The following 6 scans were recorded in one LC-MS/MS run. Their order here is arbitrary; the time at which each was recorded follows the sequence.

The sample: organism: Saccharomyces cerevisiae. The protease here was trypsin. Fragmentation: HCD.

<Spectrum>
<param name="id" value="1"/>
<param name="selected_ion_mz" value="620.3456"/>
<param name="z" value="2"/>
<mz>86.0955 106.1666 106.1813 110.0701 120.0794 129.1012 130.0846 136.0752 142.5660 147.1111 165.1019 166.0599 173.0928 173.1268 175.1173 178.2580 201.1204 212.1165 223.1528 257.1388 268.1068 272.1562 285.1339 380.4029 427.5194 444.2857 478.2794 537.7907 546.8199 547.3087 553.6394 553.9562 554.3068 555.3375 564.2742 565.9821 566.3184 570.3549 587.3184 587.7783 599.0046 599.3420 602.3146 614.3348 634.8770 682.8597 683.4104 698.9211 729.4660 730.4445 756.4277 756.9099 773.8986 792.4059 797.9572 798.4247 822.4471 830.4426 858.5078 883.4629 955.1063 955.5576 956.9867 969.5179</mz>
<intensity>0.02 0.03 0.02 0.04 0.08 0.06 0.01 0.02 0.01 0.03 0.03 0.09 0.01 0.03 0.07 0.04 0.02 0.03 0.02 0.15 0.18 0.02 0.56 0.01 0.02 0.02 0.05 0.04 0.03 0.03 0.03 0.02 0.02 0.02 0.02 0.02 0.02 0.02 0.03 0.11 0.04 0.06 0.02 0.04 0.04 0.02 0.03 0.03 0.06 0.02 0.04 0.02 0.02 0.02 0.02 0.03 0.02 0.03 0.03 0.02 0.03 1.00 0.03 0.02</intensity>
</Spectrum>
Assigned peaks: 86.0955 Imm-L/I, 110.0701 Imm-H, 120.0794 Imm-F, 175.1173 y1, 257.1388 a2, 285.1339 b2, 478.2794 y8^2, 546.8199 y9^2, 729.4660 y6, 858.5078 y7, 955.5576 y8
Top hit: FHPESQLLLR [confident, 98%]
Eluted at 75.5 min

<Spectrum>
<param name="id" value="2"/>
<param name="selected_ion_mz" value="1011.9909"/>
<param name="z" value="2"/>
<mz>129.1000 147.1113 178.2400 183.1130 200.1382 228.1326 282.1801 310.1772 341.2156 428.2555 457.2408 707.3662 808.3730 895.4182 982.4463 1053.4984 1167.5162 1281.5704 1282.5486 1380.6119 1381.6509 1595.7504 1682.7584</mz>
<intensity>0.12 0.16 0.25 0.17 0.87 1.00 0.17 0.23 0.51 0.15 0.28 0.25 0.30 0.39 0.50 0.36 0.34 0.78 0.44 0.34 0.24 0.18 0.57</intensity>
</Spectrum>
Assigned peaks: 129.1000 y1-H2O, 147.1113 y1, 200.1382 a2, 228.1326 b2, 310.1772 y2, 341.2156 b3, 428.2555 b4, 457.2408 y3, 808.3730 y6, 895.4182 y7, 982.4463 y8, 1053.4984 y9, 1167.5162 y10, 1281.5704 y11, 1595.7504 y14, 1682.7584 y15
Top hit: NLLSNTVNNASSTSYFYK [confident, 99%]
Eluted at 92.0 min

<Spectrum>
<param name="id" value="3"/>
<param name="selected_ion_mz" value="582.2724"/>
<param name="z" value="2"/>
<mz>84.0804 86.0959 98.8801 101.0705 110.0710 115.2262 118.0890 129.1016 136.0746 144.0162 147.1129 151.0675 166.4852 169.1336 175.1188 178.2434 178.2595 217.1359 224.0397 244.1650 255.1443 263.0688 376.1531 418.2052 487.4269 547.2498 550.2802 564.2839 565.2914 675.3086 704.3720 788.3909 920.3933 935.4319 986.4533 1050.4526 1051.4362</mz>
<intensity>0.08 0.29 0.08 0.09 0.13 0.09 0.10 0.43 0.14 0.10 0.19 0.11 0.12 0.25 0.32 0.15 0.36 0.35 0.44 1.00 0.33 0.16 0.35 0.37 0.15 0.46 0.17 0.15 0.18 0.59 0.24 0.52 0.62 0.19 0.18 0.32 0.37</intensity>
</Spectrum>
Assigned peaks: 86.0959 Imm-L/I, 101.0705 Imm-Q, 175.1188 y1, 376.1531 b3, 418.2052 y4, 547.2498 y5, 675.3086 y6, 788.3909 y7, 935.4319 y8, 986.4533 y9-CH4SO, 1050.4526 y9
Top hit: IDM(+15.99)LQEGGER [confident, 99%]
Eluted at 52.9 min

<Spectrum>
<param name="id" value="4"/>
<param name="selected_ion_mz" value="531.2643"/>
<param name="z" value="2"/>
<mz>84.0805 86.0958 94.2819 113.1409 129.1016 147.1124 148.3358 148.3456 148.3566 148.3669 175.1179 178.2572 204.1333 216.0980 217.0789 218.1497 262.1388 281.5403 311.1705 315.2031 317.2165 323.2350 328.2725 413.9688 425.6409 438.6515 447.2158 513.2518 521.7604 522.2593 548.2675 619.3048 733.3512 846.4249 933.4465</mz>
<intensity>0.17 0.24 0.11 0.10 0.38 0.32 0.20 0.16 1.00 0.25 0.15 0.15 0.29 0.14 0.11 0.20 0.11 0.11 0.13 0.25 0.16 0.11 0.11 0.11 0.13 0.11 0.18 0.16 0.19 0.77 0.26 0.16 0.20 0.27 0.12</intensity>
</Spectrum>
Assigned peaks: 84.0805 Imm-K-NH3, 86.0958 Imm-L/I, 129.1016 y1-H2O, 147.1124 y1, 216.0980 b2, 262.1388 y2, 311.1705 b3-H2O, 447.2158 y4, 522.2593 parent-H2O^2, 548.2675 y5, 619.3048 y6, 733.3512 y7, 846.4249 y8, 933.4465 y9
Top hit: QSLNATANDK [confident, 99%]
Eluted at 42.0 min

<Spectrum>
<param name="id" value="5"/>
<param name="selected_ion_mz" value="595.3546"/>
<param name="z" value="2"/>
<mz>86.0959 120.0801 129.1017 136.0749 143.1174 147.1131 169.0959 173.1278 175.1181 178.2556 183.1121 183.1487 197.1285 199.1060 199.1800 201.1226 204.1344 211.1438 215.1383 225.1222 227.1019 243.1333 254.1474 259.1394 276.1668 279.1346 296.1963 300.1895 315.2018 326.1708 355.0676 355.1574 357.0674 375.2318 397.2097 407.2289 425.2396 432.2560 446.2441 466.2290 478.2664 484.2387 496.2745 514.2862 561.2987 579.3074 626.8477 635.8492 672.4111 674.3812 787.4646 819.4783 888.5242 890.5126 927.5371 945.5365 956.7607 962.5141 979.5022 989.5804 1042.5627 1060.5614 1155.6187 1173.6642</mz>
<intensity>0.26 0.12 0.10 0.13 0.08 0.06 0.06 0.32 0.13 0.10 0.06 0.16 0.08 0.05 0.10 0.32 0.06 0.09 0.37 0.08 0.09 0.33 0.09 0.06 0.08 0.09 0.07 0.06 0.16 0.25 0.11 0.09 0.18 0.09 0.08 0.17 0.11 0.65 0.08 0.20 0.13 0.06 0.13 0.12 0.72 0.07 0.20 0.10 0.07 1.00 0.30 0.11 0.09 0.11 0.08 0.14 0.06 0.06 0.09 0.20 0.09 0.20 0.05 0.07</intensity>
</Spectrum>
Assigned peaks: 86.0959 Imm-L/I, 120.0801 Imm-F, 129.1017 y1-H2O, 147.1131 y1, 173.1278 a2, 183.1121 b2-H2O, 201.1226 b2, 300.1895 b3, 315.2018 y3, 446.2441 y4, 672.4111 y6, 819.4783 y7, 890.5126 y8, 989.5804 y9
Top hit: TVVAFLIMPAK [confident, 99%]
Eluted at 102.5 min

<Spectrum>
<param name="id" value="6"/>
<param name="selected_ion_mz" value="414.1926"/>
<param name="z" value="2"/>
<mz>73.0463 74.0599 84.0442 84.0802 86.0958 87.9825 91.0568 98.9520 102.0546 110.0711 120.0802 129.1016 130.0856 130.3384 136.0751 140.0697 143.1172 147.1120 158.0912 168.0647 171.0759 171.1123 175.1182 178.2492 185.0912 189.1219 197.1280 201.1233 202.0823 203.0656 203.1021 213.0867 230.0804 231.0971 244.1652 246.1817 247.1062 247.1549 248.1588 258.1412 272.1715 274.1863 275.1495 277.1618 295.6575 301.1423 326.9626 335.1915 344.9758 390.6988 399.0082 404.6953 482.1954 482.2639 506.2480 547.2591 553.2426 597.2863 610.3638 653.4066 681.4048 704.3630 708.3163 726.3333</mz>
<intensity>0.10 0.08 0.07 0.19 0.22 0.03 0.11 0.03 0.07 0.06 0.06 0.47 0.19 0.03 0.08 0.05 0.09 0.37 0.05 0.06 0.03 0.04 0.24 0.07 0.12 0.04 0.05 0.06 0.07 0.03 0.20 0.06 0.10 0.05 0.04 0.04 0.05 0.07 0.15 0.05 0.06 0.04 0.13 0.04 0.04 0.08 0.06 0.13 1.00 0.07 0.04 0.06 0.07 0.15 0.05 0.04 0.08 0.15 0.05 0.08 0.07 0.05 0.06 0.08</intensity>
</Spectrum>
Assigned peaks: 74.0599 a1, 84.0442 Imm-E-H2O, 84.0802 Imm-K-NH3, 102.0546 Imm-E, 120.0802 Imm-F, 129.1016 y1-H2O, 130.0856 y1-NH3, 147.1120 y1, 203.1021 a2, 213.0867 b2-H2O, 231.0971 b2, 248.1588 y2, 335.1915 y3, 482.2639 y4, 597.2863 y5, 708.3163 y6-H2O, 726.3333 y6
Top hit: TEDFSTK [confident, 99%]
Eluted at 46.6 min